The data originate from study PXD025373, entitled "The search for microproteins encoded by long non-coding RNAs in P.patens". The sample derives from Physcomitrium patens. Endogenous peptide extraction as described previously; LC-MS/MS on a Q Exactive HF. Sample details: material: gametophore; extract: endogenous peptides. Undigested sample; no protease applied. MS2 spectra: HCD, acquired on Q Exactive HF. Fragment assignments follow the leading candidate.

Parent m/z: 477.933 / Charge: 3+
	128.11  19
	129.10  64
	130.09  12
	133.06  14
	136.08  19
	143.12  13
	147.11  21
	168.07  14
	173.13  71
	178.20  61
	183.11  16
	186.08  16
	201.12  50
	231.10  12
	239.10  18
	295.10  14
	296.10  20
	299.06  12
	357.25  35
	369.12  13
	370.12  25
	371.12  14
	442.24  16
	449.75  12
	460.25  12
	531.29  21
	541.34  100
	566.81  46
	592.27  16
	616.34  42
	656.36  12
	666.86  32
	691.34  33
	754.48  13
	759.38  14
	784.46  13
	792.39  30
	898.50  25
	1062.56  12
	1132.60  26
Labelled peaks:
y1-H2O 129.10
y1-NH3 130.09
imm(Y) 136.08
y1 147.11
a2 173.13
b2-H2O 183.11
b2 201.12
y3 357.25
y8^2 449.75
y9^2 531.29
y5 541.34
y10^2 566.81
y11^2 616.34
y6 656.36
y12^2 666.86
y7 784.46
y8 898.50
y10 1132.60
Call: VTVAYNKDPSPLK, 99%
Explained intensity: 60%
Backbone bonds with an ion: 10 of 12
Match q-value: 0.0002
Protein: Aspartate aminotransferase (LOC112274424, A0A2K1IRV4)
Protein positions: 58-70
Observed mass: 1430.777 Da